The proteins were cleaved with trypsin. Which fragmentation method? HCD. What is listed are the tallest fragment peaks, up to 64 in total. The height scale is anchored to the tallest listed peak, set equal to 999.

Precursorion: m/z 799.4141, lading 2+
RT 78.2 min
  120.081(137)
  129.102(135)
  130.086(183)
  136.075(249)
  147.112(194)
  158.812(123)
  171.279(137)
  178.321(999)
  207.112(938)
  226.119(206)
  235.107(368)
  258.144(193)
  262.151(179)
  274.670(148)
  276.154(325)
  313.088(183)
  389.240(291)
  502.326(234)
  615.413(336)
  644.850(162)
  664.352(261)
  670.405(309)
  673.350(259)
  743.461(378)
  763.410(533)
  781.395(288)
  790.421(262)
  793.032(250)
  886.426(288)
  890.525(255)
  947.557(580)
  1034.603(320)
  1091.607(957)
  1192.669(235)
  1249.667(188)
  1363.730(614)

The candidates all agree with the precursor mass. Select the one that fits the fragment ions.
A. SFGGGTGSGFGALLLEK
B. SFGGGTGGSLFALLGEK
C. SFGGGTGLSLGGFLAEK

A, i.e. SFGGGTGSGFGALLLEK. b and y ions matched: 14 for A, 9 for B and 8 for C.

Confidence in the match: 0.99
Fragment ions:
ion	m/z
y1	147.112
y2	276.154
y3	389.240
y4	502.326
y5	615.413
y7	743.461
y8	890.525
y9	947.557
y10	1034.603
y11	1091.607
y12	1192.669
y13	1249.667
y15	1363.730
b2	235.107
y1-H2O	129.102
y1-NH3	130.086
y2-H2O	258.144
y14-H2O^2	644.850
y15-H2O^2	673.350
a2	207.112
parent-H2O^2	790.421
imm. F	120.081